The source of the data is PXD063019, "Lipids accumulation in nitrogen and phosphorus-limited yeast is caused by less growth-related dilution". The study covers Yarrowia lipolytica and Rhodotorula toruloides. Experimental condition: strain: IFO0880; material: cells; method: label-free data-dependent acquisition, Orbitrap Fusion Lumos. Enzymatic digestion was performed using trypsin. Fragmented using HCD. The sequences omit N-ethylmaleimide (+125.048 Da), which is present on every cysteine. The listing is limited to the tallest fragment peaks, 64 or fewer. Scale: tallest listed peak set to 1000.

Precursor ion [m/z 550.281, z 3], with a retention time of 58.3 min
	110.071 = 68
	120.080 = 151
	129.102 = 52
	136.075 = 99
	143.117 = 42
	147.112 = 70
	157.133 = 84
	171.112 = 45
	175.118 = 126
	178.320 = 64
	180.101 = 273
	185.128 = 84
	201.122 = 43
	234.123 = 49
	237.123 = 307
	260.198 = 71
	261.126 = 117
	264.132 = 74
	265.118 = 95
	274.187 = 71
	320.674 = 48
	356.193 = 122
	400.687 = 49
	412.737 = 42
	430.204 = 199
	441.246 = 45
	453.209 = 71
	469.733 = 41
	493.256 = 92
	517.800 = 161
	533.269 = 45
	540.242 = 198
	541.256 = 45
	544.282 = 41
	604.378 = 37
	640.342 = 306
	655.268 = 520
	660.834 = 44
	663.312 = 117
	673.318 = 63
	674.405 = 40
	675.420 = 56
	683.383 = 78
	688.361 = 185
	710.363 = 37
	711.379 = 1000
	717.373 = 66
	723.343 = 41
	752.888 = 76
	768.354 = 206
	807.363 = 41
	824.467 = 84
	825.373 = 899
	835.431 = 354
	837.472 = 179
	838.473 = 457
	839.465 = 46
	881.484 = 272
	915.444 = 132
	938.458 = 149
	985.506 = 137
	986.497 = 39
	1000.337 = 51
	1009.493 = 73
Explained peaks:
- y1, 175.118
- y3, 453.209
- y4, 540.242
- y5, 655.268
- y6, 768.354
- y7, 825.373
- y8, 938.458
- y8++, 469.733
- y9, 1009.493
- b4, 430.204
- b5++, 264.132
- b6, 640.342
- b6++, 320.674
- b7, 711.379
- b7++, 356.193
- b8, 824.467
- b8++, 412.737
- b9, 881.484
- b9++, 441.246
- y7-H2O, 807.363
- a7, 683.383
- parent-H2O+++, 544.282
- int LG-CO, 143.117
- int LA-CO, 157.133
- int LG, 171.112
- int LA, 185.128
- Y immonium, 136.075
Candidate sequences:
1. RSDAPLALGLDSYDR, 99%
Intensity explained: 56%
Source protein: Sister chromatid cohesion protein (FGENESH: predicted gene_14.261, A0A0K3CQW4)
Residues: 1981-1995
Species: Rhodotorula toruloides
Neutral mass: 1647.821 Da
Order taken from the database: R1-A4, Y13-D14